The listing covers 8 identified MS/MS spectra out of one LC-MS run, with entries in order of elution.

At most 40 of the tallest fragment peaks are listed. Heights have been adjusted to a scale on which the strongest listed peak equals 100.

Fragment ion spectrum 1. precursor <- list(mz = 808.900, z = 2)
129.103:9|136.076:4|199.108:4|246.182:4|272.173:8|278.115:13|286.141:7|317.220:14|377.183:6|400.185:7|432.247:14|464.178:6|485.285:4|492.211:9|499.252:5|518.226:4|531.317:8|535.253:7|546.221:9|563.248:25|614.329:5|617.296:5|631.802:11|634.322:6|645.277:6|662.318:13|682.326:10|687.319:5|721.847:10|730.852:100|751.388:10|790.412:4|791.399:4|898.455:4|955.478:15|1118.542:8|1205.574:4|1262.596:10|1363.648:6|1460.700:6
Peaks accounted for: y2 +PR = 272.173, y4 +NV = 485.285, y5 +E = 614.329, y6 +H = 751.388, y7 +F = 898.455, y8 +G = 955.478, y9 +Y = 1118.542, y10 +S = 1205.574, y11 +G = 1262.596, y11^2+ = 631.802, y12 +T = 1363.648, y12^2+ = 682.326, y13 +P = 1460.700, y13^2+ = 730.852, b6 = 499.252, b7 +Y = 662.318, b14^2+ = 721.847, a2 = 129.103, a7 = 634.322, PT internal = 199.108, PTGSYG internal = 563.248, imm(Y) = 136.076
Candidates:
1. GVPTGSYGFHENVPR	0.99
Elemental formula: C72H105N21O22
Bond coverage: 12 of 14
From protein: Peptidyl-prolyl cis-trans isomerase (ppiB-2, Q72AW7)
Neutral mass: 1615.785 Da
Order not shown by the fragments: G1-V2, N12-V13

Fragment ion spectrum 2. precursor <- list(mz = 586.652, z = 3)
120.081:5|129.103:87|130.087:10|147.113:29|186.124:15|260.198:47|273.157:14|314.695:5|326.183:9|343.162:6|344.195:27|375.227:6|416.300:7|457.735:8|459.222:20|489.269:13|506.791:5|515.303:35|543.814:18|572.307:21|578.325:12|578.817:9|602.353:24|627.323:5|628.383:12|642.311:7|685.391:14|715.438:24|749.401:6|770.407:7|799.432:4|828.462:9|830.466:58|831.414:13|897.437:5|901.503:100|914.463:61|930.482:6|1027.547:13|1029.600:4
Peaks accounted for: y1 +K = 147.113, y3 +IR = 416.300, y5 +PD = 628.383, y5^2+ = 314.695, y7 +AE = 828.462, b5 = 627.323, b7 +FG = 831.414, b8 +V = 930.482, y1-H2O = 129.103, y1-NH3 = 130.087, imm(F) = 120.081
Candidates:
1. NRIDQFGVAEPDIRK	0.90
Elemental formula: C76H124N24O24
Bond coverage: 6 of 14
From protein: Protein translocase subunit SecD (secD, Q72B20)
Neutral mass: 1756.934 Da
Order not shown by the fragments: N1-Q5, F6-G7, A9-E10, P11-D12, I13-R14
Likely also present: SGKADILNDIK [z=2] - y2 = 260.198, b3 = 273.157, b4 = 344.195, y3 = 375.227, b5 = 459.222, y4 = 489.269, b6 = 572.307, y5 = 602.353, b7 = 685.391, y6 = 715.438, b8 = 799.432, y7 = 830.466, y8 = 901.503, b9 = 914.463, b10 = 1027.547, y9 = 1029.600

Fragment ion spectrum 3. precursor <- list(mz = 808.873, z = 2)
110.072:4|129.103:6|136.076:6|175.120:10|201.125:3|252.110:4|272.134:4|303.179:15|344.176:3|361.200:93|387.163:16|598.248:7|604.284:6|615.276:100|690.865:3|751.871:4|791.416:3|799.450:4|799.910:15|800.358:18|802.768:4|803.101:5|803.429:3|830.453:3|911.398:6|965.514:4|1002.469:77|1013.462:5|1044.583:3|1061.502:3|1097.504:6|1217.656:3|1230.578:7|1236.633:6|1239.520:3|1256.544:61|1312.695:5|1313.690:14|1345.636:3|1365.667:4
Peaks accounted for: y1 +R = 175.120, y2 +W = 361.200, y5 +GAD = 604.284, y9 = 1002.469, y11 +LD = 1230.578, b2 +RD = 272.134, b3 +D = 387.163, b5 +LD = 615.276, b9 = 1013.462, b12 +GAD = 1256.544, y2-NH3 = 344.176, b5-NH3 = 598.248, b12-NH3 = 1239.520, p-NH3^2+ = 800.358
Candidates:
1. RDDLDPATEGADWR	0.90
Elemental formula: C67H101N21O26
Bond coverage: 6 of 13
From protein: Pyruvate flavodoxin/ferredoxin oxidoreductase, thiamine diP-binding domain protein (DVU_3349, Q725S5)
Neutral mass: 1615.731 Da
Order not shown by the fragments: R1-D2, L4-D5, P6-E9, G10-D12

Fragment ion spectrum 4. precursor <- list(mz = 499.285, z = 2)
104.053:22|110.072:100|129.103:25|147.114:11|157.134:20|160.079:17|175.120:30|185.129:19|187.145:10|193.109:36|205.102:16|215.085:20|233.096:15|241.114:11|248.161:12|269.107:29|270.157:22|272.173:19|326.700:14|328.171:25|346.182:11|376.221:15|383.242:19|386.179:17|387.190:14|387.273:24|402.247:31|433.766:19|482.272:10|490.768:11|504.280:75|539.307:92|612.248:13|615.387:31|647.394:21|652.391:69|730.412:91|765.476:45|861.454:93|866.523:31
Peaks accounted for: y1 +R = 175.120, y3 +LN = 402.247, y4 +H = 539.307, y4^2+ = 270.157, y5 +L = 652.391, y5^2+ = 326.700, y6 +L = 765.476, y6^2+ = 383.242, y7 +T = 866.523, y7^2+ = 433.766, b2 +MT = 233.096, b3 +L = 346.182, b2-H2O = 215.085, b3-H2O = 328.171, a2 = 205.102, p-NH3^2+ = 490.768, imm(M) = 104.053, imm(H) = 110.072
Candidates:
1. MTLLHLNR	0.99
Elemental formula: C43H76N14O11S
Bond coverage: 6 of 7
From protein: HMGL-like domain protein (DVU_0398, Q72F17)
Neutral mass: 996.555 Da
Order not shown by the fragments: L6-N7
Likely also present: HMDLDLVR [z=2] - b2 = 269.107, y3 = 387.273, b5 = 612.248, y5 = 615.387, y6 = 730.412, y7 = 861.454

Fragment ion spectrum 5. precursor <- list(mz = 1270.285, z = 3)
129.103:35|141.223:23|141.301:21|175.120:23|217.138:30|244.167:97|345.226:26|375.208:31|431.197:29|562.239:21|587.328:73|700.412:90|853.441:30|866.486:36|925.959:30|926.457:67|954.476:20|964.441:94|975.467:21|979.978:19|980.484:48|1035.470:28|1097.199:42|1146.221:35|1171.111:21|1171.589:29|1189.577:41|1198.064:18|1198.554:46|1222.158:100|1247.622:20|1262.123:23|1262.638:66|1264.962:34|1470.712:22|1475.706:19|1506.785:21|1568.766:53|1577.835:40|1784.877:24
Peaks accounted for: y2 +PK = 244.167, y3 +M = 375.208, y7 = 853.441, y8 +T = 954.476, y16^2+ = 925.959, b4 = 431.197, b5 +M = 562.239, b9 = 975.467, b17^2+ = 979.978, y1-H2O = 129.103, a2 = 217.138
Candidates:
1. MIGEMLGKDIEVVYQHDPNSGHYQITPYAFMPK	0.90
Elemental formula: C172H258N42O50S3
Bond coverage: 8 of 32
From protein: NAD-dependent epimerase/dehydratase family protein (DVU_0342, Q72F72)
Neutral mass: 3807.833 Da
Order not shown by the fragments: M1-E4, L6-D9, I10-D17, P18-I25, P27-F30, P32-K33

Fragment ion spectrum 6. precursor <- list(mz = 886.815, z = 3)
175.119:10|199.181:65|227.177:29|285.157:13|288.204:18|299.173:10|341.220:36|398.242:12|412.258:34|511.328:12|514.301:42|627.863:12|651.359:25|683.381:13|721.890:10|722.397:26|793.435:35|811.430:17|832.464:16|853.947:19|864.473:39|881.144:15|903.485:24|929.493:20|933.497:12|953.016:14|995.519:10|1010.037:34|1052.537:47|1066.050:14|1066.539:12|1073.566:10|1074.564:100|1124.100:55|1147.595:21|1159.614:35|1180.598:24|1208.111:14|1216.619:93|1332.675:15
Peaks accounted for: y1 +R = 175.119, y2 +L = 288.204, y4 +PE = 514.301, y5 +H = 651.359, y6 +A = 722.397, y7 +A = 793.435, y8 +A = 864.473, y9 +M = 995.519, y10 +G = 1052.537, y11 +Q = 1180.598, y15^2+ = 853.947, y16^2+ +V = 903.485, y17^2+ +V = 953.016, y18^2+ +N = 1010.037, y19^2+ +E = 1074.564, y20^2+ +V = 1124.100, y21^2+ +A = 1159.614, y22^3+ +N = 811.430, b2 +LI = 227.177, b3 +N = 341.220, b4 +A = 412.258, b5 +V = 511.328, b12^2+ = 683.381, b15^2+ +LQG = 832.464, b17^2+ +MA = 933.497, y19-NH3^2+ = 1066.050, y22-NH3^2+ = 1208.111, a2 = 199.181, p-NH3^3+ = 881.144, NAV internal = 285.157, INA internal = 299.173, INAV internal = 398.242
Candidates:
1. LINAVENVVREQLQGMAAAHPELR	0.99
Elemental formula: C114H192N36O35S
Bond coverage: 19 of 23
From protein: phosphoenolpyruvate--glycerone phosphotransferase (DVU_0979, Q72DF0)
Neutral mass: 2657.423 Da
Order not shown by the fragments: R10-Q12, P21-E22

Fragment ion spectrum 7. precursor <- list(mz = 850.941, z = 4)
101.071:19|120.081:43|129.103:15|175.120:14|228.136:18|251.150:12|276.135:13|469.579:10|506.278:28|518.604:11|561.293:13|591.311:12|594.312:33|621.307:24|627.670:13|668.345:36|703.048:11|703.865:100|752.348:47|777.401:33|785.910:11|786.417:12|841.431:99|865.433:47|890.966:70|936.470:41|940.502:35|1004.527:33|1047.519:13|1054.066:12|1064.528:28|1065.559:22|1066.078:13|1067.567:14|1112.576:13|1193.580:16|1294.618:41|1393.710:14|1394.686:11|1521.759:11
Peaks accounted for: y1 +R = 175.120, y4 +SMI = 506.278, y5 +D = 621.307, y6 +M = 752.348, y7 +I = 865.433, y8 +A = 936.470, y9 +Q = 1064.528, y10 +E = 1193.580, y11 +T = 1294.618, y13 +QV = 1521.759, b2 +HL = 251.150, b9 = 1067.567, b11^2+ +GG = 591.311, b13^2+ +PG = 668.345, b14^2+ +A = 703.865, b14^3+ = 469.579, b15^2+ +F = 777.401, b15^3+ = 518.604, b16^2+ +Q = 841.431, b16^3+ = 561.293, b17^2+ +V = 890.966, b17^3+ = 594.312, b18^2+ +V = 940.502, b19^2+ +Q = 1004.527, b20^2+ +V = 1054.066, b20^3+ = 703.048, QV internal = 228.136, FQ internal = 276.135, imm(Q) = 101.071, imm(F) = 120.081
Candidates:
1. HLAERFEALGGPGAFQVVQVTEQAIMDSMIR	0.99
Elemental formula: C149H238N42O45S2
Bond coverage: 19 of 30
From protein: Threonine synthase (thrC, Q726E3)
Neutral mass: 3399.735 Da
Order not shown by the fragments: H1-L2, A3-L9, P12-G13, S28-I30

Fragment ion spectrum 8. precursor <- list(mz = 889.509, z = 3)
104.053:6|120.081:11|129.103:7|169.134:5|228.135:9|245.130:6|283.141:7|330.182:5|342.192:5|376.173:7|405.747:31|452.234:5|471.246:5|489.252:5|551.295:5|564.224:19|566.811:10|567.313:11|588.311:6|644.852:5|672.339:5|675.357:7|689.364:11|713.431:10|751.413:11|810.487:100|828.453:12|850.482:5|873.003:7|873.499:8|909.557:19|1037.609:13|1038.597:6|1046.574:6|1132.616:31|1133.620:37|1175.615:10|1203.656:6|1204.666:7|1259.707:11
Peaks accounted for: y7 = 713.431, y8 +P = 810.487, y8^2+ = 405.747, y9 +V = 909.557, y10 +Q = 1037.609, b6 = 689.364, b9 +PFI = 1046.574, b10 +E = 1175.615, b3-H2O = 330.182, b6-NH3 = 672.339, QV internal = 228.135, PF internal = 245.130, ELLD internal = 471.246, imm(F) = 120.081
Candidates:
1. VTFVNQPFIELLDLQVPPSALLGR	0.90
Elemental formula: C125H200N30O34
Bond coverage: 7 of 23
From protein: Methyl-accepting chemotaxis protein (DVU_1884, Q72AV6)
Neutral mass: 2665.505 Da
Order not shown by the fragments: V1-Q6, P7-I9, L11-L14, P18-R24

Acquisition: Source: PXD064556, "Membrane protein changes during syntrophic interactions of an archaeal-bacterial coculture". The study's record names Nitratidesulfovibrio vulgaris str. Hildenborough and Methanococcus maripaludis S2. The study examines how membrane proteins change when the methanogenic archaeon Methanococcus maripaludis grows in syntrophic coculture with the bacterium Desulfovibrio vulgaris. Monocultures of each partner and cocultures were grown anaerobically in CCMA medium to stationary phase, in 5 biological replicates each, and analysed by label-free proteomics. Experimental condition: material: whole cells; medium: CCMA medium, anaerobic, 37 °C; time: stationary phase. Proteolysis: trypsin. Recorded with HCD fragmentation (instrument: Orbitrap Exploris 480).